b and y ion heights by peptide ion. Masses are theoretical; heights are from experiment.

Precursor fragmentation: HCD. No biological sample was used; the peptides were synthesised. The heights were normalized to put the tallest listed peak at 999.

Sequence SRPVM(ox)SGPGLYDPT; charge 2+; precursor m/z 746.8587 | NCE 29
120.066 | 12 (y1)
217.118 | 999 (y2)
244.140 | 78 (b2)
332.145 | 153 (y3)
341.193 | 2 (b3)
366.179 | 5 (b7++)
414.705 | 7 (b8++)
440.262 | 29 (b4)
443.216 | 40 (b9++)
495.209 | 8 (y4)
499.758 | 70 (b10++)
581.290 | 15 (b11++)
587.297 | 34 (b5)
608.293 | 1 (y5)
638.803 | 30 (b12++)
674.329 | 19 (b6)
687.330 | 8 (b13++)
703.343 | 4 (y13++)
731.350 | 48 (b7)
762.367 | 15 (y7)
819.388 | 4 (y8)
828.403 | 2 (b8)
885.425 | 51 (b9)
998.509 | 82 (b10)
1053.456 | 2 (y10)
1161.572 | 105 (b11)
1249.577 | 10 (y12)
1276.599 | 302 (b12)

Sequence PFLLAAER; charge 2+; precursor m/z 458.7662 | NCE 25
175.119 | 43 (y1)
245.128 | 598 (b2)
280.164 | 1 (y5++)
304.162 | 17 (y2)
336.706 | 5 (y6++)
358.213 | 322 (b3)
375.199 | 99 (y3)
410.240 | 10 (y7++)
446.236 | 385 (y4)
471.297 | 57 (b4)
542.334 | 24 (b5)
559.320 | 580 (y5)
613.371 | 9 (b6)
672.404 | 999 (y6)
742.413 | 6 (b7)
819.472 | 419 (y7)

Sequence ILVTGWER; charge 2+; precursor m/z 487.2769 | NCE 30
175.119 | 108 (y1)
227.175 | 741 (b2)
326.244 | 76 (b3)
374.193 | 74 (y6++)
427.292 | 20 (b4)
430.735 | 39 (y7++)
490.241 | 27 (y3)
547.262 | 223 (y4)
648.310 | 612 (y5)
747.378 | 999 (y6)
860.462 | 191 (y7)

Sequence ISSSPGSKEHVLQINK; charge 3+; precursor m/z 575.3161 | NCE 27
147.113 | 28 (y1)
201.123 | 240 (b2)
261.156 | 45 (y2)
288.155 | 12 (b3)
374.240 | 27 (y3)
375.187 | 16 (b4)
502.298 | 25 (y4)
505.749 | 34 (b10++)
555.283 | 22 (b11++)
598.343 | 12 (y10++)
615.382 | 68 (y5)
626.854 | 46 (y11++)
675.380 | 754 (y12++)
714.451 | 28 (y6)
718.896 | 172 (y13++)
732.396 | 10 (b14++)
762.412 | 834 (y14++)
789.418 | 32 (b15++)
805.928 | 999 (y15++)
851.510 | 17 (y7)
873.431 | 12 (b9)
980.552 | 15 (y8)
1010.490 | 6 (b10)
1109.559 | 7 (b11)

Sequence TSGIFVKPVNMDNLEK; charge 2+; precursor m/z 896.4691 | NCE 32
147.113 | 193 (y1)
189.087 | 68 (b2)
246.108 | 295 (b3)
276.155 | 149 (y2)
359.193 | 288 (b4)
389.239 | 81 (y3)
503.282 | 181 (y4)
506.261 | 204 (b5)
594.308 | 61 (y10++)
605.329 | 177 (b6)
618.309 | 79 (y5)
717.376 | 58 (y12++)
749.350 | 98 (y6)
802.429 | 65 (y14++)
863.393 | 113 (y7)
929.545 | 42 (b9)
962.461 | 39 (y8)
1059.514 | 999 (y9)
1187.609 | 375 (y10)
1286.677 | 107 (y11)
1289.656 | 47 (b12)
1403.699 | 59 (b13)
1433.746 | 95 (y12)

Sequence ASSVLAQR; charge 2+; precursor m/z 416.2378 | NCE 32
159.076 | 132 (b2)
175.119 | 850 (y1)
244.153 | 45 (y4++)
303.178 | 124 (y2)
374.215 | 516 (y3)
487.299 | 999 (y4)
586.367 | 248 (y5)
673.399 | 489 (y6)
760.431 | 57 (y7)

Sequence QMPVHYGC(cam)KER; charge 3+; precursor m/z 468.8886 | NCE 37
175.119 | 338 (y1)
260.106 | 19 (b2)
304.162 | 38 (y2)
325.158 | 34 (y5++)
406.690 | 112 (y6++)
432.257 | 67 (y3)
475.219 | 920 (y7++)
524.753 | 154 (y8++)
573.280 | 226 (y9++)
592.287 | 114 (y4)
649.309 | 725 (y5)
812.372 | 999 (y6)
813.371 | 224 (b7)
949.431 | 306 (y7)
1048.499 | 41 (y8)

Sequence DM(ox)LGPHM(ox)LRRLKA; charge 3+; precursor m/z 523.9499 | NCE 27
218.150 | 5 (y2)
263.070 | 440 (b2)
376.154 | 74 (b3)
378.764 | 5 (y6++)
433.175 | 19 (b4)
452.281 | 16 (y7++)
520.811 | 15 (y8++)
569.337 | 316 (y9++)
597.848 | 999 (y10++)
654.390 | 916 (y11++)

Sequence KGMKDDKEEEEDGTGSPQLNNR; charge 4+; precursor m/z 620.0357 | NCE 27
175.119 | 47 (y1)
289.162 | 36 (y2)
371.204 | 999 (y6++)
403.205 | 231 (y3)
414.720 | 31 (y7++)
516.289 | 393 (y4)
550.570 | 21 (b15+++)
579.581 | 50 (b16+++)
595.772 | 37 (b10++)
644.347 | 187 (y5)
660.293 | 31 (b11++)
675.313 | 26 (b6)
717.806 | 53 (b12++)
741.400 | 346 (y6)
746.317 | 55 (b13++)
796.841 | 69 (b14++)
825.352 | 256 (b15++)
868.868 | 580 (b16++)
885.454 | 25 (y8)
981.423 | 74 (b18++)

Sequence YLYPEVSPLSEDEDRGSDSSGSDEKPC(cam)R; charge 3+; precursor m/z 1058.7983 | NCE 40
175.119 | 352 (y1)
277.155 | 976 (b2)
432.202 | 601 (y3)
560.297 | 692 (y4)
689.340 | 999 (y5)
769.337 | 518 (y14++)
804.367 | 50 (y6)
826.850 | 143 (y15++)
891.371 | 392 (y16++)
948.420 | 96 (y8)
948.885 | 107 (y17++)
1013.406 | 51 (y18++)
1035.452 | 98 (y9)
1056.922 | 171 (y19++)
1113.464 | 98 (y20++)
1122.484 | 639 (y10)
1161.991 | 360 (y21++)
1205.507 | 334 (y22++)
1255.041 | 161 (y23++)
1319.562 | 115 (y24++)
1368.089 | 341 (y25++)
1381.565 | 138 (y13)